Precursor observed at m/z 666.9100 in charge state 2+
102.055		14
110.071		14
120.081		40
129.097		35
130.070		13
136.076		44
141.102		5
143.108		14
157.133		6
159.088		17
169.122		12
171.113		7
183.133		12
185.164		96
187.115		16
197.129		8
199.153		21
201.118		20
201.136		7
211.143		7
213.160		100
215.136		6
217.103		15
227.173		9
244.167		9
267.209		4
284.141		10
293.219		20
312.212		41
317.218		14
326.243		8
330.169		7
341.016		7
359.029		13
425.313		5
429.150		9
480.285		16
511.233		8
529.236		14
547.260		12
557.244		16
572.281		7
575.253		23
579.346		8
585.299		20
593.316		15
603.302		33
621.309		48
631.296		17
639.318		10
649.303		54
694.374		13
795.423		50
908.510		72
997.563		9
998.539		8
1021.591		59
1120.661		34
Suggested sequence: VLVILTDVYGIK, 99%
Modifications: none
Calculated mass: 1331.8064 Da
Matched intensity: 44%
Backbone bonds with an ion: 8 of 11
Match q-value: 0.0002
Neutral mass: 1331.805 Da
Assigned peaks:
ion	m/z
b2	213.160
a2	185.164
y8	908.510
y9	1021.591
y7	795.423
imm. Y	136.076
y10	1120.661
y4	480.285
y3	317.218
y6	694.374
internal-IL	227.173
y5	579.346
internal-LVI	326.243
internal-LTD	330.169
internal-GI	171.113
b4	425.313

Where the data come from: Digestion: trypsin.